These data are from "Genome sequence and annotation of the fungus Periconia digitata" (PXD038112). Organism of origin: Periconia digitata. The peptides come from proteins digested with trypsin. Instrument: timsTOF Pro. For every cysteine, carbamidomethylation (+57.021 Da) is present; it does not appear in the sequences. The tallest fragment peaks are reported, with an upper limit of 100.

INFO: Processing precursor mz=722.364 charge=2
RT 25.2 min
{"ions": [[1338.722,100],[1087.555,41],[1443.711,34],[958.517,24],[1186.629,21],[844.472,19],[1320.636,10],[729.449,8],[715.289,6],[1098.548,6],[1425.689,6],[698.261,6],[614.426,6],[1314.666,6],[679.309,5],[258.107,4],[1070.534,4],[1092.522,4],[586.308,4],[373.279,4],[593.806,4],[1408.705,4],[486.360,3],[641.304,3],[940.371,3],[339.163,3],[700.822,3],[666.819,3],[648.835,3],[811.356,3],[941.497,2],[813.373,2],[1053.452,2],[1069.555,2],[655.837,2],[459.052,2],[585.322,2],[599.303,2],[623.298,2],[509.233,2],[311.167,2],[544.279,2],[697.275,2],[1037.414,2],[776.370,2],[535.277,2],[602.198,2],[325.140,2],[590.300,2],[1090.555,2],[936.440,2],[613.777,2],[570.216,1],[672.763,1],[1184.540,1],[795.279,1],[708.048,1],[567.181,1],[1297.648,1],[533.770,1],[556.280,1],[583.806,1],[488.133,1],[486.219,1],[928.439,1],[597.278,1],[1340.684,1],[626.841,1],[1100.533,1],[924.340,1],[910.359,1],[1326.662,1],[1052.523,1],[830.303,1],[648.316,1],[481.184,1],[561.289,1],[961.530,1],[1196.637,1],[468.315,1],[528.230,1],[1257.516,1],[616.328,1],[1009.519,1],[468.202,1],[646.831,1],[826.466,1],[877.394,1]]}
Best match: EQVENDDQLLLK
P(correct): 99%
PTMs: none
Matched intensity: 41%
Cleavages seen: 10 of 11
Protein's organism: Periconia digitata
Observed mass: 1442.713 Da
Assignments: 258.107 is b2; 339.163 is b3-H2O; 373.279 is y3; 468.202 is b4-H2O; 468.315 is internal-QLLL; 486.219 is b4; 486.360 is y4; 535.277 is y9-H2O^2; 544.279 is y9^2; 614.426 is y5; 648.835 is y11-H2O^2; 697.275 is b6-H2O; 698.261 is b6-NH3; 715.289 is b6; 729.449 is y6; 826.466 is y7-H2O; 830.303 is b7; 844.472 is y7; 940.371 is b8-H2O; 941.497 is y8-NH3; 958.517 is y8; 1053.452 is b9-H2O; 1069.555 is y9-H2O; 1070.534 is y9-NH3; 1087.555 is y9; 1184.540 is b10; 1186.629 is y10; 1314.666 is y11